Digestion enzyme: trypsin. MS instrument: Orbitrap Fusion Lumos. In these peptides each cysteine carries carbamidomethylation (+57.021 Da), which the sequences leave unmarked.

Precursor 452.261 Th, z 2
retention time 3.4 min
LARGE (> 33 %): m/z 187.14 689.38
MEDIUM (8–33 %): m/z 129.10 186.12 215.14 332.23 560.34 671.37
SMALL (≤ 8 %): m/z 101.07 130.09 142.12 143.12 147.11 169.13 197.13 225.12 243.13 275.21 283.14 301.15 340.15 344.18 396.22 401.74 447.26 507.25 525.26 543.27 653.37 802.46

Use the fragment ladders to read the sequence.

The neutral mass of the precursor (m/z 452.261, 2+) is 902.507 Da.

y ions, from the C-terminus, starting at water plus a proton (19.018):
y1 147.11: +128.09 = K
y2 275.21: +128.10 = K
y3 332.23: +57.02 = G
y4 447.26: +115.03 = D
y5 560.34: +113.08 = L/I
y6 689.38: +129.04 = E
y7 802.46: +113.08 = L/I
The gap from the last y ion to the whole peptide (MH+) is 101.05, which corresponds to T

b ions: N-terminus first, starting mass one proton (1.007):
b2 215.14: +214.13 = perhaps L/I + T (order unknown)
b3 344.18: +129.04 = E

It matches TIELDGKK, which is 902.507 Da by calculation. The masses do not tell L from I, so that choice is not read from the ladders.

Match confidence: 99%
Ion assignments:
147.11	y1
275.21	y2
332.23	y3
447.26	y4
560.34	y5
689.38	y6
802.46	y7
401.74	y7++
215.14	b2
344.18	b3
129.10	y1-H2O
130.09	y1-NH3
671.37	y6-H2O
197.13	b2-H2O
187.14	a2
186.12	int. GK
225.12	int. IE-H2O
243.13	int. IE
301.15	int. DGK